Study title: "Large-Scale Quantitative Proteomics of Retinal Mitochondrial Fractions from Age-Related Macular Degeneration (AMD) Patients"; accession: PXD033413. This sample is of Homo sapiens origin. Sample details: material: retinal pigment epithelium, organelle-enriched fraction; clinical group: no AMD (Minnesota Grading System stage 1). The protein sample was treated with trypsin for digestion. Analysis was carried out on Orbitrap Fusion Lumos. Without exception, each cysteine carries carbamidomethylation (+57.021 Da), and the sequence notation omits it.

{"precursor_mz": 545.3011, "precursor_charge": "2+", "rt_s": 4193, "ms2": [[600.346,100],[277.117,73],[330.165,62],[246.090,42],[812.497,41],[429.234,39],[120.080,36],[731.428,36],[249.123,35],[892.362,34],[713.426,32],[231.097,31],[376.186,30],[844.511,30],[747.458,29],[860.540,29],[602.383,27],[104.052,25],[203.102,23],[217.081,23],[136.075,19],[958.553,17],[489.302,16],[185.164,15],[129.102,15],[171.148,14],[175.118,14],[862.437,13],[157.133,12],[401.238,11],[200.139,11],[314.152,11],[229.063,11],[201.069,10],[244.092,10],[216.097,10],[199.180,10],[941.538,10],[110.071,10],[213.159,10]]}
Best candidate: MNIELTQLK (prob. 99%)
Modifications: none
Formula: C47H84N12O15S
Monoisotopic mass: 1088.5900 Da
Precursor mass error: -2.1 ppm
Intensity explained: 21%
Bond coverage: 5 of 8
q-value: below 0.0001
Protein: Intermembrane lipid transfer protein VPS13C (VPS13C, Q709C8)
Location: 1807-1815
Protein's organism: Homo sapiens
Observed mass: 1088.588 Da
Peaks accounted for:
104.052 immonium M
129.102 y1-H2O
229.063 b2-NH3
246.090 b2
489.302 y4
602.383 y5
731.428 y6
844.511 y7
958.553 y8
Looks chimeric with: FEVIPQSIR, 2+, precursor 544.81. Ions: y1 175.118, b2 277.117, b3 376.186, y5 600.346, y6 713.426, y7 812.497, y8 941.538